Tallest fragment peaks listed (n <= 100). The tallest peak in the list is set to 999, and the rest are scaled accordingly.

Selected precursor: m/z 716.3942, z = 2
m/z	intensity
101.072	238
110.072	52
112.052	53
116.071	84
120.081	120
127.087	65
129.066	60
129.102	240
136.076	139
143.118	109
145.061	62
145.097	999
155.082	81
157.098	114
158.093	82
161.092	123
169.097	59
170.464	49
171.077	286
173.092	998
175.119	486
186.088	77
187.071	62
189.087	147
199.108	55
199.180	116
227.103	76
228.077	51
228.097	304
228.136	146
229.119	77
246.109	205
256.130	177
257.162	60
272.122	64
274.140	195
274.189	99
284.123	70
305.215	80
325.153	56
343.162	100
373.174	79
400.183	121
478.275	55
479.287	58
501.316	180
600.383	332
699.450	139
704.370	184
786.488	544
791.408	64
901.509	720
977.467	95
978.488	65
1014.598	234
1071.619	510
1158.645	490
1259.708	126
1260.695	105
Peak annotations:
mz,ion
175.12,y1 +R
274.19,y2 +V
501.32,y4 +NL
600.38,y5 +V
699.45,y6 +V
786.49,y7 +S
901.51,y8 +D
1014.60,y9 +L
1071.62,y10 +G
1158.65,y11 +S
1259.71,y12 +T
173.09,b2 +TA
274.14,b3 +T
158.09,y1-NH3
257.16,y2-NH3
155.08,b2-H2O
256.13,b3-H2O
343.16,b4-H2O
400.18,b5-H2O
145.10,a2
145.06,int. SG
161.09,int. TS-CO
171.08,int. TS-H2O
189.09,int. TS
228.10,int. TSG-H2O
228.14,int. NL
229.12,int. LD
246.11,int. TSG
373.17,int. SGLD
Assignment: TATSGLDSVVNLVR
Conf.: 0.99
PTMs: none
Calculated mass: 1430.7729 Da
Error: +0.7 ppm
Share of listed intensity explained: 75%
Neutral mass: 1430.774 Da
Stretches of unproven order: T1-A2, N11-L12

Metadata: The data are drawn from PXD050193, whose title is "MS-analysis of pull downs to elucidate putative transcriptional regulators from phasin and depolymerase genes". The biological source of the sample is Cupriavidus necator H16. Recorded for this sample: strain: Re2058/pCB113 (derived from H16); material: promoter pull-down eluate from crude protein extract; medium: mineral salts medium with canola oil and urea; treatment: promoter DNA pull-down. The protease here was trypsin. The instrument was Q Exactive HF. Where isotope peaks gave a fragment's charge, it was converted to its singly charged m/z.